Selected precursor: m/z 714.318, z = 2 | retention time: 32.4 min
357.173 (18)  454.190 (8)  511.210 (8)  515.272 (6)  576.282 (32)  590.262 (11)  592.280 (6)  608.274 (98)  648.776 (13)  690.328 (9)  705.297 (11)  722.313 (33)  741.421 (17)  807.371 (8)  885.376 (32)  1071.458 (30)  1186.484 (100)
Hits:
1) LQDWYNPGSM[Dioxidation]GK, 85%
Elemental formula: C62H90N16O21S | Theoretical neutral mass: 1426.6187 Da | Share of listed intensity explained: 82% | Backbone bonds with an ion: 7 of 11 | Taxon: Arabidopsis thaliana | Observed mass: 1426.621 Da | Stretches of unproven order: L1-Q2, S9-K12
Interpreted peaks:
y10	1186.484
y6	608.274
y7	722.313
y8	885.376
y9	1071.458
b3	357.173
y11-18^2	648.776
y6-18	590.262
y7-17	705.297
y4	454.190
y5	511.210

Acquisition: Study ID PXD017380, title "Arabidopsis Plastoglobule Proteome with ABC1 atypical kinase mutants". Organism of origin: Arabidopsis thaliana. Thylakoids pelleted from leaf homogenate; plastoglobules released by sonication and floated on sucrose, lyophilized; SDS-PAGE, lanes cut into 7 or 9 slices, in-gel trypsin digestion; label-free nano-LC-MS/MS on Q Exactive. Recorded for this sample: strain: Col-0; time: 2.5 weeks growth; medium: soil, 16 hour photoperiod. Proteolysis: trypsin. Data were collected on Q Exactive.